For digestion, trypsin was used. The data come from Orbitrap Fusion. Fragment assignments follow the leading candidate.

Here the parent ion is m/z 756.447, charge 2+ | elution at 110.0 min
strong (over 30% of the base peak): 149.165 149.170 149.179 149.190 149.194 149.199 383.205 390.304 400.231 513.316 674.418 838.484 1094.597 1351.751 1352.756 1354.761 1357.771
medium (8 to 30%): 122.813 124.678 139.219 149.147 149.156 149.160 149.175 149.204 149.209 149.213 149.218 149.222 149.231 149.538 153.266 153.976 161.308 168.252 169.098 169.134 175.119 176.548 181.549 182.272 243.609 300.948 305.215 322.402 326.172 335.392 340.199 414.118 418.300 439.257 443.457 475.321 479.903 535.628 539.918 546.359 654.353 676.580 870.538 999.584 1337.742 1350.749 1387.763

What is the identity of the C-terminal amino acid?
R (arginine).

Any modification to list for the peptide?
Yes - a TMTpro tag on the N-terminus.

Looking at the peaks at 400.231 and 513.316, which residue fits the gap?
The gap comes to 113.085. The residue that fits is leucine or isoleucine (L/I), residue mass 113.084.

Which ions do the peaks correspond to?
b4	674.418
y4	400.231
y5	513.316
a1	390.304
y11	1094.597
y8	838.484
y4-NH3	383.205
b1	418.300
internal PVE	326.172
cleaved tag	305.215
y1	175.119
b7	999.584
b3	546.359
internal PVEI	439.257
b6	870.538
b2	475.321

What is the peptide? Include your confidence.
(tmtpro)-IGAQPVEIPAGR (prob. 0.99)